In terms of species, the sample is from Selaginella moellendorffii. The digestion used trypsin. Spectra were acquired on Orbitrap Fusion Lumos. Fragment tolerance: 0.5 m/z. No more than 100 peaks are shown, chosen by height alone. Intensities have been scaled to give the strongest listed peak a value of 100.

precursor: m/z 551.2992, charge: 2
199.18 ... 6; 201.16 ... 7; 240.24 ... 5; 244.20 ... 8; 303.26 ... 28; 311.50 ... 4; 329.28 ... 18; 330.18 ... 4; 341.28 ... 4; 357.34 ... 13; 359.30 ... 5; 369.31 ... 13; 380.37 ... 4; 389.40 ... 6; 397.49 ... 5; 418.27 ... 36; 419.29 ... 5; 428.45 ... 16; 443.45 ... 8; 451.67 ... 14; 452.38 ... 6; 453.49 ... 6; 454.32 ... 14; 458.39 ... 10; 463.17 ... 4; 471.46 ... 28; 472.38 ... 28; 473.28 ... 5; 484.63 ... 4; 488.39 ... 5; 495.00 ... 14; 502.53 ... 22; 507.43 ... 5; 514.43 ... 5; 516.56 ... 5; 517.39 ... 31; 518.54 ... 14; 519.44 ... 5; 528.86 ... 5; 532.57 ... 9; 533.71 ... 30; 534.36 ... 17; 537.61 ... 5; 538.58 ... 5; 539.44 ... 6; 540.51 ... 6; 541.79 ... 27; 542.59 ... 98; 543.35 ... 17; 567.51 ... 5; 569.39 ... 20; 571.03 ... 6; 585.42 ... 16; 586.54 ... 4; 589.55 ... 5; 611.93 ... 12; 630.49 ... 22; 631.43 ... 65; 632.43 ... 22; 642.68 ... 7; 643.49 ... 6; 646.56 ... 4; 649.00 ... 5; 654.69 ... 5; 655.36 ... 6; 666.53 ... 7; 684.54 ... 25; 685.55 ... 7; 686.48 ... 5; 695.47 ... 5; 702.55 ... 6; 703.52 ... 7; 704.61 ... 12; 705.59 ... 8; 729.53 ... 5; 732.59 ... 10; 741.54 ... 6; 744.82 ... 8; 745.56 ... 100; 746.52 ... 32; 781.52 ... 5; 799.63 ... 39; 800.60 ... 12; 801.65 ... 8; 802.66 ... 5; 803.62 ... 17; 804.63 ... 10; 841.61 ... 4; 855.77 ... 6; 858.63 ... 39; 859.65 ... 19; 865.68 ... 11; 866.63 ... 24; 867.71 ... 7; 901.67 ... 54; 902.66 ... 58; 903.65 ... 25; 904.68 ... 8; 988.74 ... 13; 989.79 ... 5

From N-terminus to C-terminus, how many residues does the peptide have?
Its length is 10 residues.

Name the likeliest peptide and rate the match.
  LSGVDLVDQR 99%

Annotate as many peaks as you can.
745.56: y(6), 542.59: p-H2O²⁺, 901.67: y(8), 799.63: b(8), 418.27: y(3), 746.52: y(6) isotope, 517.39: y(4), 303.26: y(2), 684.54: b(7), 630.49: y(5), 329.28: a(4), 585.42: b(6), 518.54: y(4) isotope, 454.32: b(5)-H2O, 495.00: y(9)²⁺, 988.74: y(9), 357.34: b(4), 800.60: b(8) isotope, 685.55: b(7) isotope, 666.53: b(7)-H2O, 201.16: b(2), 419.29: y(3) isotope, 989.79: y(9) isotope, 567.51: b(6)-H2O, 240.24: b(3)-H2O, 781.52: b(8)-H2O, 586.54: b(6) isotope

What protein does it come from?
Apple domain-containing protein (SELMODRAFT_430784, D8TAI2), residues 1104 to 1113.

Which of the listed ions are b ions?
b2, b4, b6, b7 and b8.

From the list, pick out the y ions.
y2, y3, y4, y5, y6, y8 and y9.